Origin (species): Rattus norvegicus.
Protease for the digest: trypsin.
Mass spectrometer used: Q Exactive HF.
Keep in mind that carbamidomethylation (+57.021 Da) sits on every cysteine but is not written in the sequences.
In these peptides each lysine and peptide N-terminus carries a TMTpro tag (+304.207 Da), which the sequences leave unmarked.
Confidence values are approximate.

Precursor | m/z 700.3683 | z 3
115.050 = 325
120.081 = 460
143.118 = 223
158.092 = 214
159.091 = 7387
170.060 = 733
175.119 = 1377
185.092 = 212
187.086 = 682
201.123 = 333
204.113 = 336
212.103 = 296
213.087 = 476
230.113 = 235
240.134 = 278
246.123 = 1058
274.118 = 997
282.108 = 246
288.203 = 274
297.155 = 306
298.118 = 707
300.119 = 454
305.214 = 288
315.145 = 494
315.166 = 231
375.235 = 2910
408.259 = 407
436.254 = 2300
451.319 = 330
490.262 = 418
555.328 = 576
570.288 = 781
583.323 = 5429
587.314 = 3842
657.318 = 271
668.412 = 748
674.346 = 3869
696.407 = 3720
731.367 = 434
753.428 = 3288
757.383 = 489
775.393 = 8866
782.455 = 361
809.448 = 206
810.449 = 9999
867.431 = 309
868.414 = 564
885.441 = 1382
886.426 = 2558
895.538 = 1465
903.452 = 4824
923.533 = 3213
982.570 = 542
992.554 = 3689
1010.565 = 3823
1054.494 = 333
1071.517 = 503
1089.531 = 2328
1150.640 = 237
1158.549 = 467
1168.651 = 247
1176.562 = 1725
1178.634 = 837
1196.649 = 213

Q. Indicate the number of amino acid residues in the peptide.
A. 16 amino acid residues.

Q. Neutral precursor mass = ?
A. 2098.083 Da. Working: subtract the proton mass 1.00728 from the m/z, then multiply by 3.

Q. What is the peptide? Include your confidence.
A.
#1 MFIGGLSWQTSPDSLR	0.99

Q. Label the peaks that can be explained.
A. [(115.050, "int GG"), (120.081, "immonium F"), (158.092, "y1-NH3"), (159.091, "immonium W"), (175.119, "y1"), (185.092, "int SP"), (201.123, "int LS"), (212.103, "int QT-H2O"), (213.087, "int PD"), (230.113, "int QT"), (246.123, "int SW-CO"), (274.118, "int SW"), (282.108, "int SPD-H2O"), (288.203, "y2"), (300.119, "int SPD"), (305.214, "cleaved tag"), (315.145, "int WQ"), (315.166, "int GGLS"), (375.235, "y3"), (408.259, "a1"), (436.254, "b1"), (490.262, "y4"), (555.328, "a2"), (570.288, "y5-NH3"), (583.323, "b2"), (587.314, "y5"), (657.318, "y6-NH3"), (668.412, "a3"), (674.346, "y6"), (696.407, "b3"), (753.428, "b4"), (757.383, "y7-H2O"), (775.393, "y7"), (782.455, "a5"), (810.449, "b5"), (885.441, "y8-H2O"), (886.426, "y8-NH3"), (895.538, "a6"), (903.452, "y8"), (923.533, "b6"), (982.570, "a7"), (992.554, "b7-H2O"), (1010.565, "b7"), (1071.517, "y9-H2O"), (1089.531, "y9"), (1158.549, "y10-H2O"), (1168.651, "a8"), (1176.562, "y10"), (1178.634, "b8-H2O"), (1196.649, "b8")]

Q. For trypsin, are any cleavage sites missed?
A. No, none.